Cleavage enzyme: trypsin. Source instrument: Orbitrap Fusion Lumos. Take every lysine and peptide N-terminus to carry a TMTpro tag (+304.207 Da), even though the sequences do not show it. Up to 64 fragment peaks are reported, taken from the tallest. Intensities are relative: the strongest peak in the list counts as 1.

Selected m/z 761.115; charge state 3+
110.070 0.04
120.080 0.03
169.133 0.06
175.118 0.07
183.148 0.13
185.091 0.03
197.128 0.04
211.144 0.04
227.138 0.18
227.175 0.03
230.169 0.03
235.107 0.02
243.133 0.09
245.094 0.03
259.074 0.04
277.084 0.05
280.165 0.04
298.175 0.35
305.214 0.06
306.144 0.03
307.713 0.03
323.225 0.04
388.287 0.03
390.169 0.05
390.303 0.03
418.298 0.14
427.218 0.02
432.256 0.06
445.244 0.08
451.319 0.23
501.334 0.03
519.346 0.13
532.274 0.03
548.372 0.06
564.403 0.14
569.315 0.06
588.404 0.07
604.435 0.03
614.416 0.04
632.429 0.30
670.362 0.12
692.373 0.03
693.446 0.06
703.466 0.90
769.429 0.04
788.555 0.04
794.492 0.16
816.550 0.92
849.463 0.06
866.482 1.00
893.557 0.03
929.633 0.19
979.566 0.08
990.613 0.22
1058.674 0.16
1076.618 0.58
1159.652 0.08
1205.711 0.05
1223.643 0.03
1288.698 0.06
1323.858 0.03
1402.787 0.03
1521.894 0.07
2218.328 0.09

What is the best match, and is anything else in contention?
ITIALLEM(ox)PLPVTHSAVR
Confidence in the match: 99%

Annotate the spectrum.
866.482 y8, 816.550 b5, 703.466 b4, 1076.618 y10, 298.175 internal PVT, 632.429 b3, 929.633 b6, 1058.674 b7, 418.298 b1, 183.148 internal PL-28, 519.346 b2, 670.362 y6, 243.133 internal LE, 979.566 y9, 1159.652 y11-64, 175.118 y1, 432.256 y4, 1288.698 y12-64, 169.133 internal PV-28, 849.463 y8-17, 305.214 cleaved tag, 569.315 y5, 277.084 internal EM(ox), 390.169 internal LEM(ox), 1205.711 b8, 769.429 y7, 110.070 imm. H, 211.144 internal PL, 197.128 internal PV, 259.074 internal EM(ox)-18, 788.555 a5, 614.416 b3-18, 280.165 internal PVT-18, 501.334 b2-18, 227.175 internal LL, 390.303 a1, 245.094 internal M(ox)P, 604.435 a3, 1223.643 y11

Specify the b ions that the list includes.
b1, b2, b3, b4, b5, b6, b7 and b8.

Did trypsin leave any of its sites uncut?
No missed cleavages.

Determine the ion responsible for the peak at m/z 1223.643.
The ion y11 gives the peak at m/z 1223.643; it corresponds to the last 11 residues (MPLPVTHSAVR), charge 1+.

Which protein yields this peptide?
Pregnancy zone protein (Pzp, Q61838), residues 1118 to 1135.